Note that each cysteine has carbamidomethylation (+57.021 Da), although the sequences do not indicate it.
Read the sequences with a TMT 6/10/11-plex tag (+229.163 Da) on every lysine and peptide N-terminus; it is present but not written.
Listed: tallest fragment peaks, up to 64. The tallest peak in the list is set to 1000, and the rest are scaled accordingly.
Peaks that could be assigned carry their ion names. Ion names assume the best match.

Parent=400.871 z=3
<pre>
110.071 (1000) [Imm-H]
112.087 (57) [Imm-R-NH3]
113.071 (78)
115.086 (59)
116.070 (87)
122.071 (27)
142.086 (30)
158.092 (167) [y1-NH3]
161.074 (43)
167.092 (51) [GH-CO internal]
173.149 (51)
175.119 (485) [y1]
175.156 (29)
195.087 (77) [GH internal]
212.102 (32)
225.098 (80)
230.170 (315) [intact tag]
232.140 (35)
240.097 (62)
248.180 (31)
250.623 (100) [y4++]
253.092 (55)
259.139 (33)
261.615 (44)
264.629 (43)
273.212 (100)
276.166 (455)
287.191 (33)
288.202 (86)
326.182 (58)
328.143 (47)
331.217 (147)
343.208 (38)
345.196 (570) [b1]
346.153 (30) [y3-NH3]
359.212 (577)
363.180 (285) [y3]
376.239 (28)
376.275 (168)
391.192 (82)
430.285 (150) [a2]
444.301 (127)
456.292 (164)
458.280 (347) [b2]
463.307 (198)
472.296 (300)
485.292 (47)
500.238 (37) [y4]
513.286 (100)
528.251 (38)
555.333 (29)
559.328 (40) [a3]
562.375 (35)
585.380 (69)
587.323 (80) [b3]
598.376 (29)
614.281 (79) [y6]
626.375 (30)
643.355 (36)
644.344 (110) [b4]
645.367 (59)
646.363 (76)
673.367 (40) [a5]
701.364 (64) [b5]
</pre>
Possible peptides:
1) DLEGGHGMR, probability 0.99
Calculated mass: 1199.5920 Da; Intensity explained: 51%; Bond coverage: 7 of 8; Precursor neutral mass: 1199.591 Da

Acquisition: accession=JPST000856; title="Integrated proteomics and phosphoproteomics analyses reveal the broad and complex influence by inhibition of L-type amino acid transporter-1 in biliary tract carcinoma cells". The sample was sourced from Homo sapiens. Conditions of this sample: strain: KKU-055; material: biliary tract cancer cells; extract: whole proteome. Cleaved with trypsin. Acquisition instrument: Q Exactive.